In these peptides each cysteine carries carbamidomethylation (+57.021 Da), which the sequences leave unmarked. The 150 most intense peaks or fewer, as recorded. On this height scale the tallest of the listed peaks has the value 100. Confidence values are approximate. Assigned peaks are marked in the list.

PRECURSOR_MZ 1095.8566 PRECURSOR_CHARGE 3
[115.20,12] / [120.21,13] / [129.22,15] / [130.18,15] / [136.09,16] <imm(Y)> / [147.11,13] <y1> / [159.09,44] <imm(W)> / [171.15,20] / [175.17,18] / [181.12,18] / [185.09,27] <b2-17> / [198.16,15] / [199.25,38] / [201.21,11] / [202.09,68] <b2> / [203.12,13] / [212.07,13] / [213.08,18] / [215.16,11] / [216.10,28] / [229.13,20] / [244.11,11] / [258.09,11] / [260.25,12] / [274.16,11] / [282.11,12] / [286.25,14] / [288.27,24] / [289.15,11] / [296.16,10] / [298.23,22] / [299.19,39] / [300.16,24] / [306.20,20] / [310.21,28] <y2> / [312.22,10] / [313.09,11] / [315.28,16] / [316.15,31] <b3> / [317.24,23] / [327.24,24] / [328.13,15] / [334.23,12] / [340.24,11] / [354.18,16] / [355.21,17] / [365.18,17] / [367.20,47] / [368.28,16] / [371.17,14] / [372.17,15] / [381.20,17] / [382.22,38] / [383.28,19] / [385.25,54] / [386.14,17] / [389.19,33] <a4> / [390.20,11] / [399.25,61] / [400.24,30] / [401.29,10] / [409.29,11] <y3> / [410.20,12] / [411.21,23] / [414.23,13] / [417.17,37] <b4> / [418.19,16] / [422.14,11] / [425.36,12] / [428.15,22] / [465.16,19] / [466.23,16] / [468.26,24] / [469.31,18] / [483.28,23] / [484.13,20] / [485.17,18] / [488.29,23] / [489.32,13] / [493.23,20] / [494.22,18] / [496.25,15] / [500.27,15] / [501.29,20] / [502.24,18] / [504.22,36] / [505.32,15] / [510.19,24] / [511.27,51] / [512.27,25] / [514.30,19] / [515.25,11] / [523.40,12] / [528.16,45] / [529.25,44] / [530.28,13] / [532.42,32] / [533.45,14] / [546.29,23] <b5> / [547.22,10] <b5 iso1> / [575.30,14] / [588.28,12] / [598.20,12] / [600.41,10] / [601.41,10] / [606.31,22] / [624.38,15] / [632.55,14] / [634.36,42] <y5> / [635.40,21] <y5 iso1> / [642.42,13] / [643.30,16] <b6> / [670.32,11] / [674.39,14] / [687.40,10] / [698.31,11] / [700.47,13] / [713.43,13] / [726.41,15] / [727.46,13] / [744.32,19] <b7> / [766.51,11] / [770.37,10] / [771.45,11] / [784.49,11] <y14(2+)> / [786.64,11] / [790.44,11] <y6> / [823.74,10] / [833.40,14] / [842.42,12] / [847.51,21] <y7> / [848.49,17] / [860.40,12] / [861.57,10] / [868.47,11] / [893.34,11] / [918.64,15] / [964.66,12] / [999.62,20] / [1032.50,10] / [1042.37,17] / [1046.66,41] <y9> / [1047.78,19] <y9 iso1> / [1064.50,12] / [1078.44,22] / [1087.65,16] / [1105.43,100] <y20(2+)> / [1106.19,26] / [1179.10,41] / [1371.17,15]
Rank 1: SNNTEPTWFPDSQTLAFTSDQAGRPQVYK
Estimated probability: 90%
Not ruled out: none
Modifications: none | Formula: C145H213N39O49 | Monoisotopic mass: 3284.5374 Da | Mass error: +3.2 ppm | Backbone bonds with an ion: 15 of 28 | Neutral mass: 3284.548 Da

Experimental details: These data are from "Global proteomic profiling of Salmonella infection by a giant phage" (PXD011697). The sample is from Salmonella phage SPN3US. The sample: material: cells; medium: M9CA medium with glucose. Cleavage enzyme: trypsin. Instrument = Orbitrap Fusion Lumos. Fragment tolerance: 0.5 m/z.